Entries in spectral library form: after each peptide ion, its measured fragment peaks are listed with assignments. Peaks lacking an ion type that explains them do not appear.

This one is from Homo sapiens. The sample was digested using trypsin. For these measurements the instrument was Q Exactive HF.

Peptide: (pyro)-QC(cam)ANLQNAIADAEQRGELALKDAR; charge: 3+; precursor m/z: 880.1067
mz 175.119 | ab 0.605 | assignment y1
mz 246.156 | ab 1.000 | assignment y2
mz 272.070 | ab 0.509 | assignment b2
mz 343.108 | ab 0.278 | assignment b3
mz 457.150 | ab 0.422 | assignment b4
mz 570.234 | ab 0.686 | assignment b5
mz 728.898 | ab 0.695 | assignment y13^2
mz 729.404 | ab 0.851 | assignment y13^2+i
mz 786.412 | ab 0.375 | assignment y14^2
mz 786.913 | ab 0.557 | assignment y14^2+i
mz 821.929 | ab 0.482 | assignment y15^2
mz 822.432 | ab 0.892 | assignment y15^2+i
mz 878.477 | ab 0.307 | assignment y16^2
mz 883.372 | ab 0.279 | assignment b8
mz 913.993 | ab 0.230 | assignment y17^2
mz 914.495 | ab 0.489 | assignment y17^2+i
mz 971.016 | ab 0.389 | assignment y18^2
How sure: 99%

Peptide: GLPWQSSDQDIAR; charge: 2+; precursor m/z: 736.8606
mz 143.118 | ab 0.234 | assignment a2
mz 159.092 | ab 0.217 | assignment imm. W
mz 171.113 | ab 0.075 | assignment b2
mz 175.119 | ab 0.465 | assignment y1
mz 246.156 | ab 0.075 | assignment y2
mz 256.145 | ab 0.616 | assignment int(PW-CO)
mz 268.166 | ab 0.076 | assignment b3
mz 284.140 | ab 0.645 | assignment int(PW)
mz 315.144 | ab 0.061 | assignment int(WQ)
mz 359.241 | ab 0.189 | assignment y3
mz 412.198 | ab 0.223 | assignment int(PWQ)
mz 602.329 | ab 0.211 | assignment y5
mz 643.297 | ab 0.068 | assignment y11-NH3^2
mz 651.808 | ab 0.316 | assignment y11^2
mz 717.352 | ab 0.097 | assignment y6
mz 804.386 | ab 0.250 | assignment y7
mz 891.419 | ab 1.000 | assignment y8
mz 1001.463 | ab 0.165 | assignment y9-H2O
mz 1002.451 | ab 0.452 | assignment y9-NH3
mz 1019.478 | ab 0.845 | assignment y9
mz 1205.556 | ab 0.365 | assignment y10
mz 1302.608 | ab 0.135 | assignment y11
How sure: 99%